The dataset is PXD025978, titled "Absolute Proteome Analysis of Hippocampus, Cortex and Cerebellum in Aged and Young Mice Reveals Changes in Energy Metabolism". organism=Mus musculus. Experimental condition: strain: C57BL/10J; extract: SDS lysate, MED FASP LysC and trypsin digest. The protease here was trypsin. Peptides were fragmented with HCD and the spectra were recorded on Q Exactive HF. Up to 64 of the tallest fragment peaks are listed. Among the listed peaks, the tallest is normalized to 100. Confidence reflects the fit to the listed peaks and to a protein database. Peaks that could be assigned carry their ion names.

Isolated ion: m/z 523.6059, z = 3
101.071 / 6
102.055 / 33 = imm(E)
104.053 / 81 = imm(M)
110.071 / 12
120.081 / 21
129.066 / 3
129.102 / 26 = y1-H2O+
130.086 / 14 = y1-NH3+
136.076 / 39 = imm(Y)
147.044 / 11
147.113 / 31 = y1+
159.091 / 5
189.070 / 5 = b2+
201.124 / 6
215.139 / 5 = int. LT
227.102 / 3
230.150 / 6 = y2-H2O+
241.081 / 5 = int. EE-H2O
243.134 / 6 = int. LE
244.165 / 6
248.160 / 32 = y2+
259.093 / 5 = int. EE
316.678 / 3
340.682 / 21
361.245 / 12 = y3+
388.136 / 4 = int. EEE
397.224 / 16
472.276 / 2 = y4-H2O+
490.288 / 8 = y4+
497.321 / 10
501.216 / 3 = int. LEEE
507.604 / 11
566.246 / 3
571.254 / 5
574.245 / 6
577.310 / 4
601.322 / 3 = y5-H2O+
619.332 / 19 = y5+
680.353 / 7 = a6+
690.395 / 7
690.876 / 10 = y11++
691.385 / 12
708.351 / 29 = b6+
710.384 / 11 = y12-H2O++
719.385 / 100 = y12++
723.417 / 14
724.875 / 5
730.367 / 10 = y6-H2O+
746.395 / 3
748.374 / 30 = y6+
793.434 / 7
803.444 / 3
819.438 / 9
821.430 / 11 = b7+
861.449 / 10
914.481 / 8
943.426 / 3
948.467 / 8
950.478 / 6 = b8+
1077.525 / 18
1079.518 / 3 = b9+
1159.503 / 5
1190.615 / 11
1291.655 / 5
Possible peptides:
1. MGVRTYLEEELTK | 99%
Mods: none; Monoisotopic mass: 1567.7916 Da; Neutral mass: 1567.796 Da; Order taken from the database: V3-Y6